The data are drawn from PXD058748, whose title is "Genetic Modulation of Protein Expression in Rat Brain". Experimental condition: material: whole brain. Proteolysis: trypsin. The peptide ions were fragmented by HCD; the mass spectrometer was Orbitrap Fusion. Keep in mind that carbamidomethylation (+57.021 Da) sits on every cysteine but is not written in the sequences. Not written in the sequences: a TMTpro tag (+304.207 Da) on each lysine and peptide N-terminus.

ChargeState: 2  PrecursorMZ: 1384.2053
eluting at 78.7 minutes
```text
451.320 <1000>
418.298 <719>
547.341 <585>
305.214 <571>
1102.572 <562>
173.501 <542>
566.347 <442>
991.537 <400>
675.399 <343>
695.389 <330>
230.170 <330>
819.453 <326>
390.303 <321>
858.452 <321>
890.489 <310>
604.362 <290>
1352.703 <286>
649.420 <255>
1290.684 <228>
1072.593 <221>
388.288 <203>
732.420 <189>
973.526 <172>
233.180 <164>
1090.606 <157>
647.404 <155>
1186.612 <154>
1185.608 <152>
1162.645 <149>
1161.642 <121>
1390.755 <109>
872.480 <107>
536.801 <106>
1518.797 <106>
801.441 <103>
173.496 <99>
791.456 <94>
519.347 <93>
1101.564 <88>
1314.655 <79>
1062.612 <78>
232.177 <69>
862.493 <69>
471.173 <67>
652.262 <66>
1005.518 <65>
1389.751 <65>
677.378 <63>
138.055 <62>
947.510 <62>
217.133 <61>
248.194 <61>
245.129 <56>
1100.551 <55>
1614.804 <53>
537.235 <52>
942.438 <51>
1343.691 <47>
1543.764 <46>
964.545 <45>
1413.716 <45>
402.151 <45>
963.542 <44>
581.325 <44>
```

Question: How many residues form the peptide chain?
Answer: 20 residues in total.

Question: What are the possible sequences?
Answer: LEGAGSATVAEVEM[+15.9949]PFYEDK [99%]

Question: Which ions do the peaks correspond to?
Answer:
- internal PF-CO, 217.133
- internal PF, 245.129
- intact tag, 305.214
- a(1), 390.303
- b(1), 418.298
- y(1), 451.320
- a(2), 519.347
- internal PFYE, 537.235
- b(2), 547.341
- y(2), 566.347
- b(3), 604.362
- a(4), 647.404
- internal PFYED, 652.262
- b(4), 675.399
- y(3)-H2O, 677.378
- y(3), 695.389
- b(5), 732.420
- a(6), 791.456
- b(6)-H2O, 801.441
- b(6), 819.453
- y(4), 858.452
- a(7), 862.493
- b(7)-H2O, 872.480
- b(7), 890.489
- a(8), 963.542
- a(8) iso1, 964.545
- b(8)-H2O, 973.526
- b(8), 991.537
- y(5), 1005.518
- a(9), 1062.612
- b(9)-H2O, 1072.593
- b(9), 1090.606
- y(6), 1102.572
- b(10), 1161.642
- b(10) iso1, 1162.645
- y(7)-CH4SO, 1185.608
- y(7)-CH4SO iso1, 1186.612
- b(11), 1290.684
- y(8)-CH4SO, 1314.655
- b(12), 1389.751
- b(12) iso1, 1390.755
- y(9)-CH4SO, 1413.716
- b(13), 1518.797